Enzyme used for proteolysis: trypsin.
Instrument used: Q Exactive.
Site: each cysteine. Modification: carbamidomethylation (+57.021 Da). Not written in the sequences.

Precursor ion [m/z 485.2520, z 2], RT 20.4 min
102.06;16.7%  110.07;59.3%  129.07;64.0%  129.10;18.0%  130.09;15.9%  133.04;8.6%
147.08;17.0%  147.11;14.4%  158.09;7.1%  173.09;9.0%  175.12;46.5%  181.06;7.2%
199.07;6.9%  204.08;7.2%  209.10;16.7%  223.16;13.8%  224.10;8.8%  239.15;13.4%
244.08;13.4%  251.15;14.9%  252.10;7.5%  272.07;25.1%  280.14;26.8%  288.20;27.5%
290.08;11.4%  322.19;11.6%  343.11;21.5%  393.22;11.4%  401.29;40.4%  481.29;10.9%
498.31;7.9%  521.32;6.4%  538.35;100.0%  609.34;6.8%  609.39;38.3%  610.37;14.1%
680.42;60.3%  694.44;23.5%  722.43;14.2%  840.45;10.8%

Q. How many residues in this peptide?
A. Its length is 8 residues.

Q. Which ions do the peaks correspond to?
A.
175.12 → y1
288.20 → y2
401.29 → y3
538.35 → y4
609.39 → y5
680.42 → y6
840.45 → y7
290.08 → b2
158.09 → y1-NH3
521.32 → y4-NH3
272.07 → b2-H2O
343.11 → b3-H2O
102.06 → a1
209.10 → AH internal
223.16 → HI-CO internal
251.15 → HI internal
280.14 → AAH internal
322.19 → AHI internal
393.22 → AAHI internal
110.07 → immonium H
133.04 → immonium C(cam)

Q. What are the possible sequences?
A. ECAAHIIR - 99%

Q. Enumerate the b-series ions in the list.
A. b2.

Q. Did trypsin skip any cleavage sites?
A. Zero missed sites.

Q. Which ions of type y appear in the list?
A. y1, y2, y3, y4, y5, y6 and y7.

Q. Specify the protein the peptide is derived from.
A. M18 family aminopeptidase (HMPREF9195_00291, A0AA87NTB6, Treponema medium), residues 41 to 48.